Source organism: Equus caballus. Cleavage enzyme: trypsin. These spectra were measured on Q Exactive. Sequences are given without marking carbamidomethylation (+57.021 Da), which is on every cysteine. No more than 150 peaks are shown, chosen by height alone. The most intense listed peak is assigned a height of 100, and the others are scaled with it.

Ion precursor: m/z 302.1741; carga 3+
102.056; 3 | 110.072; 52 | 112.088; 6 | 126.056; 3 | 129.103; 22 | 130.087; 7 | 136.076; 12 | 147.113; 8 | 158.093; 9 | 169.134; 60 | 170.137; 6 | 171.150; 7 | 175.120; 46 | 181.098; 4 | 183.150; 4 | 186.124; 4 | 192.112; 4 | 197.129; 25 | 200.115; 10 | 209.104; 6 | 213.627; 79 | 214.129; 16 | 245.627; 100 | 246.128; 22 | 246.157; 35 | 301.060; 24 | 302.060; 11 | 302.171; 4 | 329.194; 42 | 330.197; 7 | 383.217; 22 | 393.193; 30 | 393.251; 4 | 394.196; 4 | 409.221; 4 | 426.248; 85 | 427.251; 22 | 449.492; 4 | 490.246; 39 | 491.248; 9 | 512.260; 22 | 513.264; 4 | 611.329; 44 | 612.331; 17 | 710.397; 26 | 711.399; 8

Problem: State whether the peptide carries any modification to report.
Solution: Modifications to report: none.

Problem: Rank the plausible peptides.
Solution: PPVVEHAR
Probability: 0.99
Other possibilities: none

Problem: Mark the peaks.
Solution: 102.056 -> imm(E), 110.072 -> imm(H), 112.088 -> imm(R-NH3), 158.093 -> y1-NH3, 175.120 -> y1, 192.112 -> y3++, 246.157 -> y2, 302.171 -> parent+++, 383.217 -> y3, 393.251 -> b4, 512.260 -> y4, 513.264 -> y4 isotope, 611.329 -> y5, 612.331 -> y5 isotope, 710.397 -> y6, 711.399 -> y6 isotope

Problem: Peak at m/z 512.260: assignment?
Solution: m/z 512.260: y4, the last 4 residues (EHAR), charge 1+.

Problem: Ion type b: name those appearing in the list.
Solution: b4.

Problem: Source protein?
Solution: Aggrecan core protein (ACAN, F7C3C6), residues 2585 to 2592.

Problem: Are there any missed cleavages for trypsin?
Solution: There are none.